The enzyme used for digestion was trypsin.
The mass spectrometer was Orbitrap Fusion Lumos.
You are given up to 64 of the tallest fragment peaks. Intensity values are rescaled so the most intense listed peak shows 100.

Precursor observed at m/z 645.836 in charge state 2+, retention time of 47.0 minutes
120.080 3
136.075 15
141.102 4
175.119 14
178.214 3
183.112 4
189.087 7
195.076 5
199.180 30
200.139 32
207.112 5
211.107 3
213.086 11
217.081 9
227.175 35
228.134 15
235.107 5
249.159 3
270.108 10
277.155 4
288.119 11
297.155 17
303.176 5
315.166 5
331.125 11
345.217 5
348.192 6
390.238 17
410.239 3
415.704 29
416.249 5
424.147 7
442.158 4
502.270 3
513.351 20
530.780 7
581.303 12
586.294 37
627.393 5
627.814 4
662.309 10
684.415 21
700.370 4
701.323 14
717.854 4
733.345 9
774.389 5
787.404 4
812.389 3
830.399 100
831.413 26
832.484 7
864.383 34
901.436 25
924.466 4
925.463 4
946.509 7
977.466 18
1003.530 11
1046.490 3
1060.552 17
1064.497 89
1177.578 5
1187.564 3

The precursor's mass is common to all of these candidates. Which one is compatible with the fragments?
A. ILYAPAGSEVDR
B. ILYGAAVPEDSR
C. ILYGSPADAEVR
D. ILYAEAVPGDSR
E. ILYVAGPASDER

ILYAPAGSEVDR, labeled A.

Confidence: high
Assignments:
mz,ion
175.119,y_1
662.309,y_6
733.345,y_7
830.399,y_8
415.704,y_8^2+
901.436,y_9
1064.497,y_10
1177.578,y_11
227.175,b_2
390.238,b_3
812.389,y_8-H2O
1046.490,y_10-H2O
199.180,a_2
189.087,int SE-CO
207.112,int YA-CO
217.081,int SE
235.107,int YA
249.159,int LY-CO
277.155,int LY
297.155,int APAG
348.192,int LYA
136.075,immonium Y
Likely also present: NLSIYDGPEQR [z=2] - b_2 228.134, y_2 303.176, b_3 315.166, y_5 586.294, y_6 701.323, y_7 864.383, y_8 977.466